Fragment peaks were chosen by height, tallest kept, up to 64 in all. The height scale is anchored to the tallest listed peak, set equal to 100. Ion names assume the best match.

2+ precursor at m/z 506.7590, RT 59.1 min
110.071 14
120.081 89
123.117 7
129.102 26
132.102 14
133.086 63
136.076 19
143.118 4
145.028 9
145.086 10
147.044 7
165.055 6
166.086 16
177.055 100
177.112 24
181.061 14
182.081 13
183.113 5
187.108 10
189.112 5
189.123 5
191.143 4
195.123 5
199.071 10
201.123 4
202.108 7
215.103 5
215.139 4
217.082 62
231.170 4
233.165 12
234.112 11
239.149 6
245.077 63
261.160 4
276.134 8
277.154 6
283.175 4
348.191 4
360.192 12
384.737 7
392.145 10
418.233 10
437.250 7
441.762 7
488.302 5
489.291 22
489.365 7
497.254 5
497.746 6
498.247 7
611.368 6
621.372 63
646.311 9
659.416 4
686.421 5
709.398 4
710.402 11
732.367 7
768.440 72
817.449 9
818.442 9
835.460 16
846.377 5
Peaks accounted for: 182.08 y1, 437.25 y3, 621.37 y5, 768.44 y6, 245.08 b2, 392.15 b3, 732.37 b6, 217.08 a2, 498.25 precursor-NH3^2, 233.17 FL-CO internal, 261.16 FL internal, 120.08 imm F, 136.08 imm Y
First choice: DEFLARVY [98%]
PTMs: none
Intensity explained: 42%
Backbone bonds with an ion: 5 of 7
Species: Homo sapiens
Order taken from the database: D1-E2, L4-A5

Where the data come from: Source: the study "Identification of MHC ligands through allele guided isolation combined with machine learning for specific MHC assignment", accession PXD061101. The analysed material came from Homo sapiens. Sample conditions: strain: LP-1; material: cell line MHC class I immunopeptides; extract: 35% acetonitrile C18 elution. Proteolytic digestion was not part of the sample preparation. Setup: Q Exactive, HCD.